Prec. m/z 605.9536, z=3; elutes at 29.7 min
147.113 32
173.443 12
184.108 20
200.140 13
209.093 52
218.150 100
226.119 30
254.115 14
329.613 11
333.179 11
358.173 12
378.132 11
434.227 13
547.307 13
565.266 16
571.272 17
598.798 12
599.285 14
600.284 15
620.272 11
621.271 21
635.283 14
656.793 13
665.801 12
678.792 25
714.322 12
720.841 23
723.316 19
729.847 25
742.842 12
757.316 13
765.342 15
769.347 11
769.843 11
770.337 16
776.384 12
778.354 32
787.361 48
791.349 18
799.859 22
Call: NKDFDVVAINDLTDAK and a calcium ion in place of two protons (+37.947 Da), position not fixed by the fragments (90%)
Neutral mass: 1814.839 Da
Fragment assignments:
y1 147.113
y2-18 200.140
y2 218.150
b2-17 226.119
y3 333.179
b3 358.173
DFD internal 378.132
y4 434.227
y5 547.307
y11^2 598.798
p-17^3 600.284
b5 620.272
b11^2 635.283
y13-18^2 720.841
y13^2 729.847
y14-18^2 778.354
y14^2 787.361
b14-17^2 791.349
b14^2 799.859

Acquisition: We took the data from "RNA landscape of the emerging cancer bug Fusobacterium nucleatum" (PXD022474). Derived from Fusobacterium nucleatum subsp. nucleatum ATCC 23726. Proteolysis was carried out with trypsin. Acquisition: HCD on Orbitrap Fusion.